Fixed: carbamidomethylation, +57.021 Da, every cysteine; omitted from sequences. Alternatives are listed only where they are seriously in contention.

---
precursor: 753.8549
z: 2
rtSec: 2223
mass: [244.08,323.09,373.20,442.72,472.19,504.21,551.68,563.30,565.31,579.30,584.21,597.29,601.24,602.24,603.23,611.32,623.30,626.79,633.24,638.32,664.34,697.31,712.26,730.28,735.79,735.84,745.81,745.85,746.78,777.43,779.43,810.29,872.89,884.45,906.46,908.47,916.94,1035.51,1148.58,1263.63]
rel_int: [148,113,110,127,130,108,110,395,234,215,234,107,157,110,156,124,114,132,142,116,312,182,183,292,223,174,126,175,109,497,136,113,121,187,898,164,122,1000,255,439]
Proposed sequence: NEDLEEITSTDLK (99%)
Calculated mass: 1505.7097 Da
Precursor error: -9.6 ppm
Matched intensity: 56%
Cleavages seen: 7 of 12
Observed mass: 1505.695 Da
Peak labels:
472.19 b4
563.30 y5
584.21 b5-NH3
601.24 b5
623.30 y11-H2O^2+
664.34 y6
712.26 b6-H2O
730.28 b6
777.43 y7
906.46 y8
1035.51 y9
1148.58 y10
1263.63 y11

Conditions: Conditions of this sample: organism: Macaca fascicularis; material: sperm. The protease here was trypsin. Acquisition was done on timsTOF Pro.